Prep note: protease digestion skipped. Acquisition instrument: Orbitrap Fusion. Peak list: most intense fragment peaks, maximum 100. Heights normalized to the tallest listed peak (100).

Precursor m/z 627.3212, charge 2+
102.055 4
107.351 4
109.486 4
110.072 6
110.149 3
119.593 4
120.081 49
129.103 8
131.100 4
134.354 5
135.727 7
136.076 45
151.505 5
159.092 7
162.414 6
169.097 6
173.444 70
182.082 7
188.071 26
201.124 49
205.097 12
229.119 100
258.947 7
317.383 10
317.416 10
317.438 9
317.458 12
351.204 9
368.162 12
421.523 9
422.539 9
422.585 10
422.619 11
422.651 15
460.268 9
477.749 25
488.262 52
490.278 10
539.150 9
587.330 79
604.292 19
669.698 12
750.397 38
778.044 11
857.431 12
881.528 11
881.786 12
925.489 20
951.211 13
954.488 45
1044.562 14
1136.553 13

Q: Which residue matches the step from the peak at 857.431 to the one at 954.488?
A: The distance between the peaks is 97.057, which fits the residue mass of proline (P), 97.053.

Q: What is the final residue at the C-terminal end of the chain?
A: W (tryptophan).

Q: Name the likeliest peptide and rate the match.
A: VEAPGPVHVYW
Probability: 99%

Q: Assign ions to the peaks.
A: 205.097 = y1; 368.162 = y2; 604.292 = y4; 857.431 = y7; 954.488 = y8; 477.749 = y8 2+; 229.119 = b2; 1136.553 = y10-H2O; 201.124 = a2; 351.204 = PGPV internal; 488.262 = PGPVH internal; 587.330 = PGPVHV internal; 102.055 = Imm-E; 110.072 = Imm-H; 136.076 = Imm-Y; 159.092 = Imm-W

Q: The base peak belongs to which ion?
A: m/z 229.119, ion b2, the first 2 residues (VE), charge 1+.

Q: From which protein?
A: Inactive tyrosine-protein kinase 7 (PTK7, Q13308), residues 55 to 65.

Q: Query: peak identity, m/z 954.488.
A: For m/z 954.488, the assignment is y8: the last 8 residues (PGPVHVYW), charge 1+.

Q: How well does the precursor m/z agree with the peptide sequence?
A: Expected m/z 627.3193; deviation +3.0 ppm.